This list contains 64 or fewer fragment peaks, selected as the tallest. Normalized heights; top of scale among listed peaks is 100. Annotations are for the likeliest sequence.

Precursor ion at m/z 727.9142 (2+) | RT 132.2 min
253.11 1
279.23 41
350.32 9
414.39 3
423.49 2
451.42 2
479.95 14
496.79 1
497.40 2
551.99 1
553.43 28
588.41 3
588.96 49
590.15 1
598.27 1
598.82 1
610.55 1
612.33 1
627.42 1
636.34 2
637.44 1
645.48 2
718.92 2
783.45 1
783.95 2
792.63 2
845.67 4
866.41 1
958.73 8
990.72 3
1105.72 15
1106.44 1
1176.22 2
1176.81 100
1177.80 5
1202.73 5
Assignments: {"y2 +PY": 279.23, "y3 +A": 350.32, "b4": 645.48, "b6 +SI": 845.67, "b7 +L": 958.73, "b8 +F": 1105.72, "b9 +A": 1176.81, "precursor-H2O^2+": 718.92, "b9 isotope": 1177.80}
Candidates, best first:
- [+304.2071]-ATPASILFAPY (prob. 0.99)
Modified residues: a TMTpro tag on the N-terminus
Monoisotopic mass: 1453.8142 Da
Share of listed intensity explained: 58%
Bond coverage: 5 of 10

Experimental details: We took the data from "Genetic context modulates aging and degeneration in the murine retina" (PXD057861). This sample is of Mus musculus origin. Cleaved with trypsin. Mass spectrometer Orbitrap Eclipse, fragmentation CID. Expect fragment mass errors of up to 0.5 m/z.